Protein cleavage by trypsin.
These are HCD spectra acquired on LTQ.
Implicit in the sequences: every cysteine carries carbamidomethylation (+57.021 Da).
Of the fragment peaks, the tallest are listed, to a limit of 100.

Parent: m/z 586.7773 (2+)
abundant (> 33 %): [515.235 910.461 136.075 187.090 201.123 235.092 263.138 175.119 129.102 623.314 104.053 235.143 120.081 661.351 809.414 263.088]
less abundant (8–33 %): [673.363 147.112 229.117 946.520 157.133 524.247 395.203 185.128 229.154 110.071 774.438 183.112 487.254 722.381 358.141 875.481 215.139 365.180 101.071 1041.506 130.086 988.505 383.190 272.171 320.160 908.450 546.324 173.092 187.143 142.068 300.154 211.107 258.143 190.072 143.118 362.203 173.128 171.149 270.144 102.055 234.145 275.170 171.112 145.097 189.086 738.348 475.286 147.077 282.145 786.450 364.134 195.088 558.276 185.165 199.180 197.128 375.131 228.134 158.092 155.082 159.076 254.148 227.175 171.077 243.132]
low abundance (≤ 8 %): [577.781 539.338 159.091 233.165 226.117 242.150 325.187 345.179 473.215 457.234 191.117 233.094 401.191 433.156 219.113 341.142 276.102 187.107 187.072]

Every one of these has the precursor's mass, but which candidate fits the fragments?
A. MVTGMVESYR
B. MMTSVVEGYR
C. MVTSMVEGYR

B, peptide MMTSVVEGYR. Matched b and y fragment ions: 2 for A, 10 for B and 5 for C.

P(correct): 99%
Annotated peaks:
immonium E	102.055
immonium M	104.053
immonium Y	136.075
y(1)-NH3+	158.092
y(1)+	175.119
a(2)+	235.092
b(2)+	263.088
b(3)+	364.134
y(3)+	395.203
b(4)-H2O+	433.156
y(4)+	524.247
y(5)+	623.314
y(6)+	722.381
y(7)+	809.414
y(8)+	910.461
y(9)+	1041.506